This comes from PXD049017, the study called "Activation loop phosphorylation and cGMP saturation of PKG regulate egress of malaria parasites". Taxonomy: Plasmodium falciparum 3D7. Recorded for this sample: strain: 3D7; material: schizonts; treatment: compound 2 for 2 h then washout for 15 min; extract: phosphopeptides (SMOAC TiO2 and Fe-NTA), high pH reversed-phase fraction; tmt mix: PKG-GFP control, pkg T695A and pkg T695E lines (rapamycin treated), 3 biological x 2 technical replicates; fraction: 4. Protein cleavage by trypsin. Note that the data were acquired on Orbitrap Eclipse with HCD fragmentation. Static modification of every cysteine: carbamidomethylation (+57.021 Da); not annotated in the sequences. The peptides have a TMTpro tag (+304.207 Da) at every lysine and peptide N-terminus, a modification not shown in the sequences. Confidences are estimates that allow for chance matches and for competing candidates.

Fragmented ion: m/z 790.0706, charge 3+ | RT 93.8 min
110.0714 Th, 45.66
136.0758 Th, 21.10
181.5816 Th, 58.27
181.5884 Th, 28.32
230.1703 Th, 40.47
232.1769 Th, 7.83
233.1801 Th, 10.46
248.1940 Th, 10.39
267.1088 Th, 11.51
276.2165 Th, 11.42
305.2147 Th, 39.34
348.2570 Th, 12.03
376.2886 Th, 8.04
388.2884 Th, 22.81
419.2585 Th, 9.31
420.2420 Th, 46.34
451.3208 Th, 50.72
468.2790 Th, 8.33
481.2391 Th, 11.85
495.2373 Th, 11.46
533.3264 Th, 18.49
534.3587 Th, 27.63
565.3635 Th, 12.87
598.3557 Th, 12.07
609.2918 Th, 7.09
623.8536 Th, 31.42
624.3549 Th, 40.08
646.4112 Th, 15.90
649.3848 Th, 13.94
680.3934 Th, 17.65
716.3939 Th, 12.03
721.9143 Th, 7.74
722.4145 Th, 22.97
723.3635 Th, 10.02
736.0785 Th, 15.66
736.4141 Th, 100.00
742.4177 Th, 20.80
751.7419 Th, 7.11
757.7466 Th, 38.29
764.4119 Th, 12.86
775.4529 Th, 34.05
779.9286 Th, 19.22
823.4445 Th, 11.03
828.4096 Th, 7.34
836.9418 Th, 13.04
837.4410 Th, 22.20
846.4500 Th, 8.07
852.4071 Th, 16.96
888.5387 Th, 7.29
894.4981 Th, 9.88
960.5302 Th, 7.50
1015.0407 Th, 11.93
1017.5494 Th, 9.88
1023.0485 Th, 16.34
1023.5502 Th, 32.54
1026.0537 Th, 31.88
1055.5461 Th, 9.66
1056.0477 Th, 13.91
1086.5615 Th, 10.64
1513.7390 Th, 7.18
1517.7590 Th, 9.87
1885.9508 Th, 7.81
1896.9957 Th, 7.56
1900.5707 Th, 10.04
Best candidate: DIIEIRSDLT[Phospho]DDM[Oxidation]K (prob. 0.99)
Monoisotopic mass: 2367.1890 Da
Precursor error: +0.4 ppm
Intensity explained: 34%
Protein match: SNF2 helicase, putative (PF3D7_0624600, C6KT82)
Protein positions: 2109-2122
Organism: Plasmodium falciparum
Residues the ladder does not order: R6-D8
Peak labels:
y1: 451.3208
y2: 598.3557
y4: 828.4096
b1: 420.2420
b2: 533.3264
b3: 646.4112
b4: 775.4529
b5: 888.5387
b8 2+: 623.8536
b9 2+: 680.3934
y2-CH4SO: 534.3587
y3-CH4SO: 649.3848
y4-CH4SO: 764.4119
b10-H3PO4 2+: 721.9143
b12-H3PO4 2+: 836.9418
intact tag: 305.2147
b8 2+ M+1: 624.3549
b12-H3PO4 2+ M+1: 837.4410